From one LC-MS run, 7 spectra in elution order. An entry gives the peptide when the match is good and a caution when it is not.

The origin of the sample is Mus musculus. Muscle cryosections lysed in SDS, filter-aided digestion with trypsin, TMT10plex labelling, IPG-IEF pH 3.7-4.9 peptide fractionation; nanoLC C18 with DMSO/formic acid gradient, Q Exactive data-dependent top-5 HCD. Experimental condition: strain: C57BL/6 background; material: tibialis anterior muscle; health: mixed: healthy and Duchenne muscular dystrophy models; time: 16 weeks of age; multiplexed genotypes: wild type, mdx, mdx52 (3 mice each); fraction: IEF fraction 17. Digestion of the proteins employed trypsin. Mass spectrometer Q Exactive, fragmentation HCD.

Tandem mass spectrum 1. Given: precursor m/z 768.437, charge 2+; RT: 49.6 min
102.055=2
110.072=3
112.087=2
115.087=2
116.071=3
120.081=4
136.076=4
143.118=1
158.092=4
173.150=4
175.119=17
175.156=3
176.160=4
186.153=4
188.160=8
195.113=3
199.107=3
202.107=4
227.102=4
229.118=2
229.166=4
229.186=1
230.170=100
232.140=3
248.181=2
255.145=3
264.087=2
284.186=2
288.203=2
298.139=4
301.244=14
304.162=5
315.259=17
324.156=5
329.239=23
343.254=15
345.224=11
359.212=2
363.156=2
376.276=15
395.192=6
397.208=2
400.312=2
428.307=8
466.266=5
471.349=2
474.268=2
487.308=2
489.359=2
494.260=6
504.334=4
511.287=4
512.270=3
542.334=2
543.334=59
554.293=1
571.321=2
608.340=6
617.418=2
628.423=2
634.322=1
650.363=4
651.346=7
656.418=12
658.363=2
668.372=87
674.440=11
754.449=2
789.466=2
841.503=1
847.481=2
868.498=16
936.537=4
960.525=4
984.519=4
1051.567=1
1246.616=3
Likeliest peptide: unknown

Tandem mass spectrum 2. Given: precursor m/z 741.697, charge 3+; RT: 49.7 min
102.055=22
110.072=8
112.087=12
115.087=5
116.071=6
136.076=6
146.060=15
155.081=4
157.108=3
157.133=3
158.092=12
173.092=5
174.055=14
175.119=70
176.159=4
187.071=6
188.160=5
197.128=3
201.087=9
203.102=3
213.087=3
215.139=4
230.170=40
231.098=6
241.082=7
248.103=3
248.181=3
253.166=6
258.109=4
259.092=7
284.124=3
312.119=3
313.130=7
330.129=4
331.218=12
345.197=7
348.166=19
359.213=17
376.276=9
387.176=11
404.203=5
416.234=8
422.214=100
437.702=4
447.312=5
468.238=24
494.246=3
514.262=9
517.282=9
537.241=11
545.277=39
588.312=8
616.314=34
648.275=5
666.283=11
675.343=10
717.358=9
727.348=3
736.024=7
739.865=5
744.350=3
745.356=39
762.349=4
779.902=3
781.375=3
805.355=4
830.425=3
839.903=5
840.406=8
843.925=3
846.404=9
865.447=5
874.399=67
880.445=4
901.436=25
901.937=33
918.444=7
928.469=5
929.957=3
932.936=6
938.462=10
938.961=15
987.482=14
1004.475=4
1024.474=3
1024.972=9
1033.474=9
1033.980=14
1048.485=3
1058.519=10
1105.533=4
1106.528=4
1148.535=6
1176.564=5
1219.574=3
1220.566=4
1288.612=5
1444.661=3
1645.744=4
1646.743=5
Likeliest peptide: [TMT6plex]-EGEAEELATELREDGW[Trp->Kynurenin]R (good)
Calculated mass: 2222.0654 Da
Source protein: Serine/threonine-protein kinase SBK2 (Sbk2, P0C5K1)
Location: 333-349
Residues the ladder does not order: T9-E10, L11-R12, G15-W16
Fragment assignments:
175.119: y1 +R
422.214: y3 +GW[Trp->Kynurenin]
537.241: y4 +D
666.283: y5 +E
468.238: y7^2 +LR
675.343: y11^2
739.865: y12^2 +E
839.903: y14^2 +AE
932.936: y16^2 +GE
359.213: b1 +[TMT6plex]-E
416.234: b2 +G
545.277: b3 +E
616.314: b4 +A
745.356: b5 +E
874.399: b6 +E
987.482: b7 +L
1058.519: b8 +A
1288.612: b10 +TE
843.925: b13^2 +LRE
901.436: b14^2 +D
157.108: y1-18
158.092: y1-17
348.166: y2-17
404.203: y3-18
648.275: y5-18
805.355: y6-17
918.444: y7-17
1148.535: y9-17
1219.574: y10-17
727.348: b5-18
331.218: a1
517.282: a3
717.358: a5
846.404: a6
736.024: prec-17^3
155.081: AT-18 internal
173.092: AT internal
187.071: GE internal
201.087: EA internal
203.102: TE-28 internal
213.087: TE-18 internal
231.098: TE internal
241.082: EE-18 internal
248.103: GW[Trp->Kynurenin] internal
258.109: GEA internal
259.092: EE internal
312.119: EAE-18 internal
330.129: EAE internal
514.262: LRED internal
102.055: immonium E
112.087: immonium R-17
230.170: intact tag
840.406: y14^2 iso1
901.937: b14^2 iso1

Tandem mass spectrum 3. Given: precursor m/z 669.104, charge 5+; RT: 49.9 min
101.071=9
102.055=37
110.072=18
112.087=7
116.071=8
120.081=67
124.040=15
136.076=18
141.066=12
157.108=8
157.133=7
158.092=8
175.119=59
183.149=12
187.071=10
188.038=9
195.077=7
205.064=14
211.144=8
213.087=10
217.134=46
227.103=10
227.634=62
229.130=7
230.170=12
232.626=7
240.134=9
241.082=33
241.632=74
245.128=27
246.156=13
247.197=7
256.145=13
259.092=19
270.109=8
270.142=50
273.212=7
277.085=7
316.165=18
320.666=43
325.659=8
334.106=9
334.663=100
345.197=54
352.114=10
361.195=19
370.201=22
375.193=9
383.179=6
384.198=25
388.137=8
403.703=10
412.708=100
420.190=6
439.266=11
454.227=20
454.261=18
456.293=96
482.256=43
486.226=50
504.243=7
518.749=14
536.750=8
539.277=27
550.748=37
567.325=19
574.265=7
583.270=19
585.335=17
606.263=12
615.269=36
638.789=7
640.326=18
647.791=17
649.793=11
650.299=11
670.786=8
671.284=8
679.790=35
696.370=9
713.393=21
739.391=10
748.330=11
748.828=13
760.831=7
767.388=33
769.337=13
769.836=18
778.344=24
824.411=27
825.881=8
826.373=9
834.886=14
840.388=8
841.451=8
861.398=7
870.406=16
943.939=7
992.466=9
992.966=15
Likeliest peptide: [TMT6plex]-DHGEVGM[Oxidation]EEEPFALGAEASNFQQEPIAR + a calcium ion in place of two protons (+37.947 Da) (site open) (good)
Source protein: Synaptopodin (Synpo, Q8CC35)
Location: 641-668
Fragment assignments:
175.119: y1 +R
246.156: y2 +A
456.293: y4 +PI
585.335: y5 +E
713.393: y6 +Q
841.451: y7 +Q
778.344: y14^2
834.886: y15^2 +L
870.406: y16^2 +A
943.939: y17^2 +F
992.466: y18^2 +P
345.197: b1 +[TMT6plex]-D
482.256: b2 +H
241.632: b2^2
539.277: b3 +G
270.142: b3^2
334.663: b4^2 +E
767.388: b5 +V
384.198: b5^2
824.411: b6 +G
412.708: b6^2
486.226: b7^2 +M[Oxidation]
550.748: b8^2 +E
615.269: b9^2 +E
679.790: b10^2 +E
157.108: y1-18
158.092: y1-17
229.130: y2-17
439.266: y4-17
567.325: y5-18
696.370: y6-17
769.337: y14-18^2
769.836: y14-17^2
825.881: y15-18^2
826.373: y15-17^2
861.398: y16-18^2
232.626: b2-18^2
325.659: b4-18^2
375.193: b5-18^2
403.703: b6-18^2
606.263: b9-18^2
670.786: b10-18^2
454.261: a2
739.391: a5
183.149: PI-28 internal
187.071: GE internal
205.064: GM[Oxidation] internal
211.144: PI internal
217.134: PF-28 internal
227.103: EP internal
241.082: EE-18 internal
245.128: PF internal
259.092: EE internal
277.085: M[Oxidation]E internal
316.165: PFA internal
334.106: GM[Oxidation]E internal
388.137: EEE internal
420.190: ASNF internal
101.071: immonium Q
102.055: immonium E
110.072: immonium H
112.087: immonium R-17
120.081: immonium F
230.170: intact tag
671.284: b10-18^2 iso1
992.966: y18^2 iso1

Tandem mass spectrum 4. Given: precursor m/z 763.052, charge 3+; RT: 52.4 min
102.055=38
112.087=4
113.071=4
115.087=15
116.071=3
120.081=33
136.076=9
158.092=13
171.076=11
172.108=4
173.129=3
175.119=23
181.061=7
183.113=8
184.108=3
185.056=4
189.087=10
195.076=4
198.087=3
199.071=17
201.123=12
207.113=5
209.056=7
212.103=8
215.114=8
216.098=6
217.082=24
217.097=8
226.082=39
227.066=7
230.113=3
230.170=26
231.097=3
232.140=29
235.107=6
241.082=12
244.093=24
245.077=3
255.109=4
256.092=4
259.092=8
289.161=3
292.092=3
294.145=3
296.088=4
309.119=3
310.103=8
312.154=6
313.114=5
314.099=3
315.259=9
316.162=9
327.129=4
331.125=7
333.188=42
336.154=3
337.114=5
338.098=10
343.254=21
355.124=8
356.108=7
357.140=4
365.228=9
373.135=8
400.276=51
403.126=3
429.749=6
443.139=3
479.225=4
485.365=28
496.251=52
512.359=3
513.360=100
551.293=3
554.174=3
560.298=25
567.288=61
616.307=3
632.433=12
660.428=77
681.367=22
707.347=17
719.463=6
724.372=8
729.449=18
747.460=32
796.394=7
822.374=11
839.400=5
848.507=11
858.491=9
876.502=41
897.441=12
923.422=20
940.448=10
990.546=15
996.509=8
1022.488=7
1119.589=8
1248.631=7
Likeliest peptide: [TMT6plex]-IGIFSENEEVTDR[Deamidated]AYTGR (good)
Calculated mass: 2286.1331 Da
Source protein: Sarcoplasmic/endoplasmic reticulum calcium ATPase 1 (Atp2a1, Q8R429)
Location: 639-656
Residues the ladder does not order: none
Fragment assignments:
175.119: y1 +R
232.140: y2 +G
333.188: y3 +T
496.251: y4 +Y
567.288: y5 +A
724.372: y6 +R[Deamidated]
839.400: y7 +D
940.448: y8 +T
343.254: b1 +[TMT6plex]-I
400.276: b2 +G
513.360: b3 +I
660.428: b4 +F
747.460: b5 +S
876.502: b6 +E
990.546: b7 +N
1119.589: b8 +E
1248.631: b9 +E
158.092: y1-17
215.114: y2-17
316.162: y3-17
479.225: y4-17
707.347: y6-17
822.374: y7-17
923.422: y8-17
1022.488: y9-17
729.449: b5-18
858.491: b6-18
315.259: a1
485.365: a3
632.433: a4
719.463: a5
848.507: a6
173.129: VT-28 internal
183.113: VT-18 internal
189.087: SE-28 internal
199.071: SE-18 internal
201.123: VT internal
207.113: FS-28 internal
216.098: EN-28 internal
217.082: SE internal
217.097: FS-18 internal
226.082: EN-18 internal
231.097: EE-28 internal
235.107: FS internal
241.082: EE-18 internal
244.093: EN internal
259.092: EE internal
313.114: SEN-18 internal
331.125: SEN internal
336.154: AYT internal
355.124: ENE-18 internal
373.135: ENE internal
102.055: immonium E
112.087: immonium R-17
120.081: immonium F
136.076: immonium Y
230.170: intact tag

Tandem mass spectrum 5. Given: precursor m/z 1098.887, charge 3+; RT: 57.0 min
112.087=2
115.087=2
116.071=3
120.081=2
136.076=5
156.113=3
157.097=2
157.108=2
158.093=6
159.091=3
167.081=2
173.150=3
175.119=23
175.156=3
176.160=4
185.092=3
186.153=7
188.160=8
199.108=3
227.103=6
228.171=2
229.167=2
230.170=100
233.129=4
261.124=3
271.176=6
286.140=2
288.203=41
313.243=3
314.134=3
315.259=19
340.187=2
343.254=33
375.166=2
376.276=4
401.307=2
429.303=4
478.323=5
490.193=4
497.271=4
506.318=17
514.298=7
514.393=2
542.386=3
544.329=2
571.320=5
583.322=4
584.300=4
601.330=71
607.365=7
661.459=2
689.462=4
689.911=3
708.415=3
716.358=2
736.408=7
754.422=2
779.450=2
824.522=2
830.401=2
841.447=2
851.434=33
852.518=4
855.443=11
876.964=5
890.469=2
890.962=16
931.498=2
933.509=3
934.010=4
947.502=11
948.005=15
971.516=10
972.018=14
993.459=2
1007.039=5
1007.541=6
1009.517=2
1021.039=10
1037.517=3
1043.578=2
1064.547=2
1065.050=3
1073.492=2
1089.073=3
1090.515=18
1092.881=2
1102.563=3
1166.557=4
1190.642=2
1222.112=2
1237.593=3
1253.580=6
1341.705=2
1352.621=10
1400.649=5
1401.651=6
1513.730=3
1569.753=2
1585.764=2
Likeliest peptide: [TMT6plex]-LYTEDWEADK[TMT6plex]ALFYPYNDSPELR isolated at M+1 (firm)
Calculated mass: 3292.6334 Da
Residues the ladder does not order: P20-E21
Fragment assignments:
175.119: y1 +R
288.203: y2 +L
514.298: y4 +PE
601.330: y5 +S
716.358: y6 +D
830.401: y7 +N
993.459: y8 +Y
1090.515: y9 +P
1253.580: y10 +Y
1400.649: y11 +F
1513.730: y12 +L
971.516: y14^2 +K[TMT6plex]A
1064.547: y16^2 +AD
1222.112: y18^2 +WE
343.254: b1 +[TMT6plex]-L
506.318: b2 +Y
607.365: b3 +T
736.408: b4 +E
851.434: b5 +D
1037.517: b6 +W
1166.557: b7 +E
1237.593: b8 +A
1352.621: b9 +D
855.443: b10^2 +K[TMT6plex]
890.962: b11^2 +A
947.502: b12^2 +L
1021.039: b13^2 +F
1102.563: b14^2 +Y
157.108: y1-18
158.093: y1-17
271.176: y2-17
497.271: y4-17
583.322: y5-18
584.300: y5-17
1073.492: y9-17
315.259: a1
478.323: a2
708.415: a4
1009.517: a6
1092.881: prec-17^3
157.097: SP-28 internal
167.081: SP-18 internal
185.092: SP internal
199.108: PE-28 internal
227.103: PE internal
233.129: YP-28 internal
261.124: YP internal
314.134: SPE internal
340.187: PEL internal
375.166: PYN internal
401.307: K[TMT6plex]A-28 internal
429.303: K[TMT6plex]A internal
490.193: PYND internal
542.386: K[TMT6plex]AL internal
544.329: ADK[TMT6plex] internal
112.087: immonium R-17
120.081: immonium F
136.076: immonium Y
159.091: immonium W
230.170: intact tag
948.005: b12^2 iso1
972.018: y14^2 iso1
1065.050: y16^2 iso1
1401.651: y11 iso1

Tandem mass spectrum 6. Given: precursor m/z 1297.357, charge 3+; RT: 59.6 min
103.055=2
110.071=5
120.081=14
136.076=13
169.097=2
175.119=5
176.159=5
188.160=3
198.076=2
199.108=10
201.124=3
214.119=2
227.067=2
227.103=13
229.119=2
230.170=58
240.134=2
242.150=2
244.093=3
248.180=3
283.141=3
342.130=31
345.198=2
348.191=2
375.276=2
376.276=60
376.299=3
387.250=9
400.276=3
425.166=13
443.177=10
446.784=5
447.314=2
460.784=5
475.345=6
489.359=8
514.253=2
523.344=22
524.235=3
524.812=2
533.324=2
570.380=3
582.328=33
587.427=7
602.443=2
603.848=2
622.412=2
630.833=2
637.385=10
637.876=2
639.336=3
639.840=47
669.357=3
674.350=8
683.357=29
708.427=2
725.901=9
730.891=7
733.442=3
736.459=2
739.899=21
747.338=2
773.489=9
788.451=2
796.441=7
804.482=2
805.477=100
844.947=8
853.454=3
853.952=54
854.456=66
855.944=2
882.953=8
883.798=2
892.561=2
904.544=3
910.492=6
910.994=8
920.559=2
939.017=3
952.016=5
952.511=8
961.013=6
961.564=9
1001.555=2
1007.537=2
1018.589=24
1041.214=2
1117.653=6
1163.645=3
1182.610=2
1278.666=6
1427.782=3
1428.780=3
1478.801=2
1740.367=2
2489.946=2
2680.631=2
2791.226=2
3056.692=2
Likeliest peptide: [TMT6plex]-K[TMT6plex]GEFAGDDSLLDLTPEDTVFYVGGVPANFK[TMT6plex] isolated at M+1 (firm)
Calculated mass: 3888.0442 Da
Source protein: Laminin subunit alpha-4 (Lama4, P97927)
Location: 958-987
Residues the ladder does not order: G2-E3, A5-G6, P15-V19, F20-Y21
Fragment assignments:
376.276: y1 +K[TMT6plex]
523.344: y2 +F
637.385: y3 +N
708.427: y4 +A
805.477: y5 +P
904.544: y6 +V
961.564: y7 +G
1018.589: y8 +G
1117.653: y9 +V
1427.782: y11 +FY
587.427: b1 +[TMT6plex]-K[TMT6plex]
773.489: b3 +GE
387.250: b3^2
920.559: b4 +F
460.784: b4^2
524.812: b6^2 +AG
1163.645: b7 +D
582.328: b7^2
1278.666: b8 +D
639.840: b8^2
683.357: b9^2 +S
1478.801: b10 +L
739.899: b10^2
796.441: b11^2 +L
853.952: b12^2 +D
910.492: b13^2 +L
961.013: b14^2 +T
788.451: y5-17
1001.555: y8-17
630.833: b8-18^2
674.350: b9-18^2
730.891: b10-18^2
844.947: b12-18^2
952.016: b14-18^2
952.511: b14-17^2
892.561: a4
169.097: PA internal
199.108: TP internal
201.124: SL internal
214.119: VGG internal
227.103: PE internal
229.119: LD internal
244.093: AGD internal
283.141: PAN internal
342.130: PED internal
348.191: TVF internal
443.177: TPED internal
120.081: immonium F
136.076: immonium Y
230.170: intact tag
854.456: b12^2 iso1
910.994: b13^2 iso1
1428.780: y11 iso1

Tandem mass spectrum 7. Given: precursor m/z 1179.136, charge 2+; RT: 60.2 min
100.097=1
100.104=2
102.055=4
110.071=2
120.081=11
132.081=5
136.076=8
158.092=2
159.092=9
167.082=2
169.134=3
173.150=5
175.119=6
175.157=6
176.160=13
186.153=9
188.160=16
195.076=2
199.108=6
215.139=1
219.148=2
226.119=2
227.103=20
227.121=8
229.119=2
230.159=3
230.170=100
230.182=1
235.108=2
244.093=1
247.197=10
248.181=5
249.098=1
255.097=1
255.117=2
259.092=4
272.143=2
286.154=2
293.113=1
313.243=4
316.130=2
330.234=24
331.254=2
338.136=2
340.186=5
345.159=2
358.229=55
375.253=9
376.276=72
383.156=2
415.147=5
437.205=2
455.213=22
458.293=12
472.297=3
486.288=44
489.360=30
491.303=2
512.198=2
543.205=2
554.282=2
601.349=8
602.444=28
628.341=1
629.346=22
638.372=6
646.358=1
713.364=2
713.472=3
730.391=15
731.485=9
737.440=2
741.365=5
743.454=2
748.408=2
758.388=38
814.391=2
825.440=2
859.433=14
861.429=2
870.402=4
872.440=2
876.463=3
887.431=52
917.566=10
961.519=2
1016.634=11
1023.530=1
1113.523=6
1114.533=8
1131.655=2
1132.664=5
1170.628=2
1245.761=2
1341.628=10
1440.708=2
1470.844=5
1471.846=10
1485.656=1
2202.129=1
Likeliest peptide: [TMT6plex]-QQE[Methyl]EEPEIDVWELLK[TMT6plex] (good)
Calculated mass: 2356.2568 Da
Source protein: Myosin-binding protein C, slow-type (Mybpc1, A0A571BEN1)
Location: 188-202
Residues the ladder does not order: P6-E7
Fragment assignments:
376.276: y1 +K[TMT6plex]
489.360: y2 +L
602.444: y3 +L
731.485: y4 +E
917.566: y5 +W
1016.634: y6 +V
1131.655: y7 +D
1470.844: y10 +PEI
358.229: b1 +[TMT6plex]-Q
486.288: b2 +Q
629.346: b3 +E[Methyl]
758.388: b4 +E
887.431: b5 +E
1113.523: b7 +PE
1341.628: b9 +ID
1440.708: b10 +V
713.472: y4-18
741.365: b4-17
870.402: b5-17
330.234: a1
458.293: a2
601.349: a3
730.391: a4
859.433: a5
1170.628: prec-17^2
199.108: EP-28 internal
227.103: EP internal
229.119: ID internal
259.092: EE internal
286.154: VW internal
316.130: WE internal
340.186: PEI internal
455.213: PEID internal
554.282: PEIDV internal
102.055: immonium E
159.092: immonium W
230.170: intact tag
1114.533: b7 iso1